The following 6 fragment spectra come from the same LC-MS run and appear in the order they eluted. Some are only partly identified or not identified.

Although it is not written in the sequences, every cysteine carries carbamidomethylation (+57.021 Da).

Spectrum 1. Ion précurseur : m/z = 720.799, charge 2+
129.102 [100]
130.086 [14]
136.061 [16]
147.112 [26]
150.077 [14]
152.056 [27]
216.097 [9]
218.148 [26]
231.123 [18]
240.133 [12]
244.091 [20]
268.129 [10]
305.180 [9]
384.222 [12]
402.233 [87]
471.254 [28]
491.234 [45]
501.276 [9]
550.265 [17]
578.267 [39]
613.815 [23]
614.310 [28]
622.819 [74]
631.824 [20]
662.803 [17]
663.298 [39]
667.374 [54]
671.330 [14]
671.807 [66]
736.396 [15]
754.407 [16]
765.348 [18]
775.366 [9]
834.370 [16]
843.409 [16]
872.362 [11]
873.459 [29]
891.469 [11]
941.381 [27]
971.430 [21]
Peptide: NEKHS[Phospho]PVS[Phospho]PSAK (very high)
Ion assignments:
y1-H2O	129.102
y1-NH3	130.086
y1	147.112
a2	216.097
y2	218.148
b2	244.091
y3	305.180
y4-H2O	384.222
y4	402.233
y5-H3PO4	471.254
b4-H2O	491.234
y10-H3PO4 2+	550.265
b5-H3PO4	578.267
y7-H3PO4	667.374
p-H3PO4 2+	671.807
y7	765.348
y8-H3PO4	834.370
b7	872.362
b8-H3PO4	941.381
y9-H3PO4	971.430

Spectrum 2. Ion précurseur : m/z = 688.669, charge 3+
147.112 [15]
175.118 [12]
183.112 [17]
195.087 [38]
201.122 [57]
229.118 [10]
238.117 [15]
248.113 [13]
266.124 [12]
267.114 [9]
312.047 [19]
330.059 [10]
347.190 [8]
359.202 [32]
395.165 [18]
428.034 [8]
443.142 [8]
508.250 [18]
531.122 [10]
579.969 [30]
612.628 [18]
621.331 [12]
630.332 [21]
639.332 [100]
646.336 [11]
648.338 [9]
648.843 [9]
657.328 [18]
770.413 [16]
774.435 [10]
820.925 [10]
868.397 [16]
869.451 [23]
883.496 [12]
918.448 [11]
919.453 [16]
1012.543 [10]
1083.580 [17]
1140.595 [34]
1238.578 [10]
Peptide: EVPSKEEQS[Phospho]PVKAEVAEK (high)
Ion assignments:
y1	147.112
a2	201.122
b2	229.118
y3	347.190
y16 3+	612.628
y6	646.336
y12-H3PO4 2+	648.843
y7	774.435
y15-H3PO4 2+	820.925
y16-H3PO4 2+	869.451
y16 2+	918.448

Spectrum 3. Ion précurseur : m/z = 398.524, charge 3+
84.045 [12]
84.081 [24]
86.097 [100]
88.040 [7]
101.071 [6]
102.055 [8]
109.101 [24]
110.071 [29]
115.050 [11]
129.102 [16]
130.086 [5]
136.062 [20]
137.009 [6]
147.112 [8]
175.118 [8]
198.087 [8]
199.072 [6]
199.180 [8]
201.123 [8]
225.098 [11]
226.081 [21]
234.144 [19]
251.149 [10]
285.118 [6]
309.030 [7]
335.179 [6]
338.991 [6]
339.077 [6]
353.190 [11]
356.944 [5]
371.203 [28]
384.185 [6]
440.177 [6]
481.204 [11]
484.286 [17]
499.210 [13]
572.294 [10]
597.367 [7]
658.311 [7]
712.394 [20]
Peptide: SS[Phospho]QVDILHSK (low) or S[Phospho]SQVDILHSK (very low)
Ion assignments, assuming the first:
Q-NH3 immonium	84.045
K-NH3 immonium	84.081
L/I immonium	86.097
D immonium	88.040
Q immonium	101.071
H immonium	110.071
y1-H2O	129.102
y1-NH3	130.086
y1	147.112
internal-HS	225.098
y2	234.144
internal-LH	251.149
b3-H3PO4	285.118
y3-H2O	353.190
y3	371.203
b4-H3PO4	384.185
y4	484.286
b5-H3PO4	499.210
y5	597.367
y6	712.394

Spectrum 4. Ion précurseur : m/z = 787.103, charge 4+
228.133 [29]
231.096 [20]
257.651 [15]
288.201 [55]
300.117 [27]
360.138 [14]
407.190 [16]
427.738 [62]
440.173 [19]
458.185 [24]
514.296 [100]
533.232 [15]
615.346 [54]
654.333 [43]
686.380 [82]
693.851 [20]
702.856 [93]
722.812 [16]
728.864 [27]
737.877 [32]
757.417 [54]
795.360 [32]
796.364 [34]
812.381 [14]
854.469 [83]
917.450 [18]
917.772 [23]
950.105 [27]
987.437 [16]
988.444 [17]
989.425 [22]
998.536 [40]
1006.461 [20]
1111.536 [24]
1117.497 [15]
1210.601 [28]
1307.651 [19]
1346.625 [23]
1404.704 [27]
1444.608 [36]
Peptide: AQPSDSAPEKGNKS[Phospho]PS[Phospho]PPPDGSPAATPEIR (very low) or AQPSDS[Phospho]APEKGNKS[Phospho]PSPPPDGSPAATPEIR (very low) or AQPS[Phospho]DSAPEKGNKS[Phospho]PSPPPDGSPAATPEIR (very low) or AQPSDS[Phospho]APEKGNKSPS[Phospho]PPPDGSPAATPEIR (very low)
Ion assignments, assuming the first:
y4 2+	257.651
y2	288.201
internal-PSD	300.117
internal-PPPD	407.190
y8 2+	427.738
internal-PSDSA	458.185
y4	514.296
y5	615.346
y13 2+	654.333
y6	686.380
y14-H2O 2+	693.851
y14 2+	702.856
y7	757.417
y8	854.469
y12	1210.601
y13	1307.651
y14	1404.704

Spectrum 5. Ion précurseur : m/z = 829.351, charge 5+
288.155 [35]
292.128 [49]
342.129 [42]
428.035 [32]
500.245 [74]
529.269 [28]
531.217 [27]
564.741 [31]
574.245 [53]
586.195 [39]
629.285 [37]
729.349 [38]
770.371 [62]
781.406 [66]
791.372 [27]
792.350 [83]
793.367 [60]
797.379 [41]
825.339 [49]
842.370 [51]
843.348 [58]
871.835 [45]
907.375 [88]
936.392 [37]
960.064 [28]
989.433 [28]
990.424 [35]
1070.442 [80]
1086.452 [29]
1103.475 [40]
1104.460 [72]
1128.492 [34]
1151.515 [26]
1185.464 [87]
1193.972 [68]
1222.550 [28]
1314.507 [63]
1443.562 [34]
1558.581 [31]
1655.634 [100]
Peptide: DNGGKTPGDFNYAYQKPESTTESPDEEDYDYESHEK (high)
Ion assignments:
internal-YQ	292.128
internal-PDE	342.129
y4	500.245
internal-PGDFN	531.217
internal-PDEED	586.195
y5	629.285
y6	792.350
b9-NH3	825.339
b9	842.370
y14 2+	871.835
y7	907.375
b10	989.433
y8	1070.442
b11-NH3	1086.452
b11	1103.475
y9	1185.464
y20 2+	1193.972
y10	1314.507
y11	1443.562
y12	1558.581
y13	1655.634

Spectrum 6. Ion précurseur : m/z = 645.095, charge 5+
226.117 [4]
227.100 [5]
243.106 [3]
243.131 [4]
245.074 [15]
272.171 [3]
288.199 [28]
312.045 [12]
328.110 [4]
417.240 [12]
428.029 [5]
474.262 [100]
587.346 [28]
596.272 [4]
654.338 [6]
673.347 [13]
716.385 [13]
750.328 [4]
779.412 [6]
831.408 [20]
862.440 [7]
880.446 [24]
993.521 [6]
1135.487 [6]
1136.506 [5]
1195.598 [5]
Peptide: IAESHLQTISNLSENQAS[Phospho]EEEDELGELR (low) or IAESHLQTISNLS[Phospho]ENQASEEEDELGELR (very low) or IAESHLQTIS[Phospho]NLSENQASEEEDELGELR (very low)
Ion assignments, assuming the first:
internal-NQ	243.106
internal-EL	243.131
internal-ED	245.074
y2	288.199
y3	417.240
y4	474.262
y5	587.346
b12 2+	654.338
y6	716.385
y7	831.408
b8-H2O	862.440
b8	880.446
b9	993.521

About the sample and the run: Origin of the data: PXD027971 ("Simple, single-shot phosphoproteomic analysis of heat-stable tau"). Species listed for the study: Macaca mulatta and Rattus norvegicus. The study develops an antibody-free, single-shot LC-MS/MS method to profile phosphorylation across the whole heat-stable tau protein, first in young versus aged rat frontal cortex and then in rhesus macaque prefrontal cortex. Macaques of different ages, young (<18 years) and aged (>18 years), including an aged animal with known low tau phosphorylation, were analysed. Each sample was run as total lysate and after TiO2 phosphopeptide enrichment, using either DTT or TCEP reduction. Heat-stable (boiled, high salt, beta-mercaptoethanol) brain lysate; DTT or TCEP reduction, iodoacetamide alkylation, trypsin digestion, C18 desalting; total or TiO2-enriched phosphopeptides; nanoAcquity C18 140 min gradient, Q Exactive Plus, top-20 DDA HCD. Digestion enzyme: trypsin.